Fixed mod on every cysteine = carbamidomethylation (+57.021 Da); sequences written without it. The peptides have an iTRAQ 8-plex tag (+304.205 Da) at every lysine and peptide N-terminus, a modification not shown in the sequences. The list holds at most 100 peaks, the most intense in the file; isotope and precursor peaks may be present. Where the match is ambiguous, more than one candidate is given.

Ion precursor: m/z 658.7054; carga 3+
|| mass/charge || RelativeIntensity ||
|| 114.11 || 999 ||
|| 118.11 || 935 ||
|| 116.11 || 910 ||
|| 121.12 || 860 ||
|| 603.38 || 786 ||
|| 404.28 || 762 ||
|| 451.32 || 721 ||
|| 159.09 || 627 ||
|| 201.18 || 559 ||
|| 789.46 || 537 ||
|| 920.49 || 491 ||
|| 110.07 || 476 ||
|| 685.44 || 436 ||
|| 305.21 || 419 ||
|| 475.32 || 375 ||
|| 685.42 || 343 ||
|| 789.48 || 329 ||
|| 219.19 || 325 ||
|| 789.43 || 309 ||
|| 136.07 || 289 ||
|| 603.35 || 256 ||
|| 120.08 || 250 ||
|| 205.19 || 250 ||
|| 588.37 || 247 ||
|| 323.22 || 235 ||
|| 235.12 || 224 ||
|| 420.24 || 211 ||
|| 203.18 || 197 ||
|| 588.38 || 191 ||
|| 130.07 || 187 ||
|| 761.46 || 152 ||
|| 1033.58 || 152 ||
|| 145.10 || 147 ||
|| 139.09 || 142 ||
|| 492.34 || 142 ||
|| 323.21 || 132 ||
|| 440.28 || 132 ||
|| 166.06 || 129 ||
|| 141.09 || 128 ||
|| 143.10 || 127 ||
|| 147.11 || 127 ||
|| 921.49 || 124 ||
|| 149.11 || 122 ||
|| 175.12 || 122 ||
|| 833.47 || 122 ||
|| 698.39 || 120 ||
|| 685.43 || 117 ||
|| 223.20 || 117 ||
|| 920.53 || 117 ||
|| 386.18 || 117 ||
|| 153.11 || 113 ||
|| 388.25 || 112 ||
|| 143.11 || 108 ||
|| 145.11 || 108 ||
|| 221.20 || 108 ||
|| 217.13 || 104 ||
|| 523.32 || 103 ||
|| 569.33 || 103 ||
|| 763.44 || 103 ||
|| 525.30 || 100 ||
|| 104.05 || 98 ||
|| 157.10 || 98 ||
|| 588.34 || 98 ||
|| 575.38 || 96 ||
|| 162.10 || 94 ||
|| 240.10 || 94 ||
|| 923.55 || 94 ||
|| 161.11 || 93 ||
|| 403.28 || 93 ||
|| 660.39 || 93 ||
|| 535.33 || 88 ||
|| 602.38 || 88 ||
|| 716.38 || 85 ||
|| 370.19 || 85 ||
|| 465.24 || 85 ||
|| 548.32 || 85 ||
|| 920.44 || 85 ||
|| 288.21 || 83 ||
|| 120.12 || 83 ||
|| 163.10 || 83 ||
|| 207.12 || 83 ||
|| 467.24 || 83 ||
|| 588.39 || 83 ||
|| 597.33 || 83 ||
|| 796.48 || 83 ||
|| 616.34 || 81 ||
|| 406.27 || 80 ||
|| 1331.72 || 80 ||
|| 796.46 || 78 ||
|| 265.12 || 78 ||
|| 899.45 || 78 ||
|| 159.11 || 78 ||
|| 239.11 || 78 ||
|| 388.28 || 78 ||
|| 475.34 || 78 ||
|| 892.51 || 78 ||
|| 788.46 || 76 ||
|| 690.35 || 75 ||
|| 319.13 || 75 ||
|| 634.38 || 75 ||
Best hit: VAQWMIQQPHK
Reliability: very strong
Formula: C76[13C]14H144N24[15N]2O21S
Monoisotopic mass: 1973.1130 Da
Error: -9.5 ppm
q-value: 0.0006
Neutral mass: 1973.094 Da
Order taken from the database: none
Fragment matches: 114.11 = reporter, 118.11 = reporter, 116.11 = reporter, 121.12 = reporter, 603.38 = b3+, 404.28 = b1+, 451.32 = y1+, 159.09 = immonium W, 789.46 = b4+, 920.49 = b5+, 110.07 = immonium H, 475.32 = b2+, 588.38 = y2+, 761.46 = a4+, 1033.58 = b6+, 921.49 = b5+ isotope, 685.43 = y3+, 104.05 = immonium M, 575.38 = a3+, 120.12 = reporter, 796.46 = y4-NH3+, 892.51 = a5+

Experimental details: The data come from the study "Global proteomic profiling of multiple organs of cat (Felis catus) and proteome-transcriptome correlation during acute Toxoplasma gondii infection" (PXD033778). Species: Felis catus. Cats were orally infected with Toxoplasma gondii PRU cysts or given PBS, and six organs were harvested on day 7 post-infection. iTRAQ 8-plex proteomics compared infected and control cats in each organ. Sample details: time: 7 days post-infection. Protease for the digest: trypsin. The mass spectrometer was TripleTOF 5600.